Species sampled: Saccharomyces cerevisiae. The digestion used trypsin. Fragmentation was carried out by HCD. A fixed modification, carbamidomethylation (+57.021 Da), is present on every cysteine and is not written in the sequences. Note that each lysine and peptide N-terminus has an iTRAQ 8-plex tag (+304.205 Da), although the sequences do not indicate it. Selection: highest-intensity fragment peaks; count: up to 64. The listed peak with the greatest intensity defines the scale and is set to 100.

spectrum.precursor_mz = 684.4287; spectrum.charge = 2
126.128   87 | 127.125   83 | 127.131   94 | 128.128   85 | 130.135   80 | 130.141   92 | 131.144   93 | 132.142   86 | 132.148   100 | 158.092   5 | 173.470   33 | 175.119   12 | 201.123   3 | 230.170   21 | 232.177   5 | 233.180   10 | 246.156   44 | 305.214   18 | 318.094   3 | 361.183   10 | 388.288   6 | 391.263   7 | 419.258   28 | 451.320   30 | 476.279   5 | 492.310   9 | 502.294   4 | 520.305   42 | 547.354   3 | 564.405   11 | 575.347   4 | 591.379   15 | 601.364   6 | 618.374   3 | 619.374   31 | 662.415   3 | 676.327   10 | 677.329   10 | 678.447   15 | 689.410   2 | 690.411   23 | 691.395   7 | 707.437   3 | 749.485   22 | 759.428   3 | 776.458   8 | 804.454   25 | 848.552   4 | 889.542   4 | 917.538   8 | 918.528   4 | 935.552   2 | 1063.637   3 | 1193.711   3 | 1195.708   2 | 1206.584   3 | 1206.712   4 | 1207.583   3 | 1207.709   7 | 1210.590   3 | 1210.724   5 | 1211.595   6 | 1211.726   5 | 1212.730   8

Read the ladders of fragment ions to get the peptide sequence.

The precursor appears at m/z 684.4287 with charge 2+; its neutral mass is 1366.843 Da.

In the y series, reading runs from the C-terminus and begins at water plus a proton (19.018):
y1 451.320: +432.302 = K(+304.21)
y2 564.405: +113.085 = L/I
y3 678.447: +114.042 = N
y4 749.485: +71.038 = A
y5 848.552: +99.067 = V
Last y ion to whole peptide (MH+): 519.30 = perhaps N + T, or Q + S, after taking off the terminal +304.21 (order unknown)

The b ladder begins at 1.007 (a proton) and is read from the N-terminus:
b1 419.258: +418.251 = N with the terminal +304.21
b2 520.305: +101.047 = T
b3 619.374: +99.069 = V
b4 690.411: +71.037 = A
b5 804.454: +114.043 = N
b6 917.538: +113.084 = L/I
From the final b ion to the whole peptide (MH+ minus water): 432.30 = K(+304.21)

It matches NTVANLK, which is 1366.839 Da by calculation. The mass differences alone cannot distinguish L from I.

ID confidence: high
Assignments: intact tag at 305.214, a1 at 391.263, b1 at 419.258, y1 at 451.320, a2 at 492.310, b2-H2O at 502.294, b2 at 520.305, y2 at 564.405, a3 at 591.379, b3-H2O at 601.364, b3 at 619.374, a4 at 662.415, y3 at 678.447, b4 at 690.411, y4 at 749.485, a5 at 776.458, b5 at 804.454, y5 at 848.552, a6 at 889.542, b6 at 917.538, b6 isotope at 918.528